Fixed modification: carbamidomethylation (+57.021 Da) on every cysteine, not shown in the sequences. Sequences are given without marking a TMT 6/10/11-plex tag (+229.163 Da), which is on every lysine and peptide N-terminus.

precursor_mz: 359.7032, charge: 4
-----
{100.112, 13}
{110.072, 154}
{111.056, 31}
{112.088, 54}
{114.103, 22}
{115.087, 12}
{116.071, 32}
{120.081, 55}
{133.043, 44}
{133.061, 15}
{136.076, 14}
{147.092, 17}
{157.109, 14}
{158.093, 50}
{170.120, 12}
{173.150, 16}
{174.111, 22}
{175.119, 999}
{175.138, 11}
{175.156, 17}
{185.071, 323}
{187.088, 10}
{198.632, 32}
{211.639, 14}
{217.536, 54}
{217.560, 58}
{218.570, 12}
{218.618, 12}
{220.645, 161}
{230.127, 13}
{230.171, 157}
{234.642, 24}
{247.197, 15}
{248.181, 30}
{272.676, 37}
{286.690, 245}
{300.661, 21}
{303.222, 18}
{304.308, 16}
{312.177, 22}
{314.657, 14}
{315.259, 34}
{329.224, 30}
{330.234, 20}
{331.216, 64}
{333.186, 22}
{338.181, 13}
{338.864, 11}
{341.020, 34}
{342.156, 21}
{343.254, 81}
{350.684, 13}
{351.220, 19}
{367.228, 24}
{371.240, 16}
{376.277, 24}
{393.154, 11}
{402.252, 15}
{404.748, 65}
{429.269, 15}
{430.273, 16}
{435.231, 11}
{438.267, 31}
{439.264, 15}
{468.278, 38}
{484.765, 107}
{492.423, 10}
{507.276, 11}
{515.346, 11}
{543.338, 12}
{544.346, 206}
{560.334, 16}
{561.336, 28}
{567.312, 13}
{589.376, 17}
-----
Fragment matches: immonium H = 110.072, immonium R-NH3 = 112.088, immonium F = 120.081, immonium C(cam) = 133.043, y1-H2O = 157.109, y1-NH3 = 158.093, y1 = 175.119, tag ion = 230.171, b2²⁺ = 234.642, a1 = 303.222, b3²⁺ = 314.657, b1 = 331.216, y4²⁺ = 404.748, b2 = 468.278, y5²⁺ = 484.765
Ranking:
#1 THCFKER | high, 85%
#2 another sequence or form | very low, 15%
Modified residues: only the fixed ones
Formula: C57[13C]8H104N16[15N]2O16S
Calculated mass: 1434.7807 Da
Precursor mass error: +2.0 ppm
Bond coverage: 4 of 6
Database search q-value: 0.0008
Measured neutral mass: 1434.784 Da
Residues the ladder does not order: F4-E6

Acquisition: Species: Rattus norvegicus. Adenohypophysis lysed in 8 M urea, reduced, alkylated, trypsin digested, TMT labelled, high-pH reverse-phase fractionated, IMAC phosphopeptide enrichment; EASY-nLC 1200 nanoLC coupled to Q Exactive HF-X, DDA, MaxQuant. Experimental condition: material: adenohypophysis; multiplexed conditions: negative control and GnRH (gonadorelin) treated. Protein cleavage by trypsin. The technique used to fragment the peptides was HCD.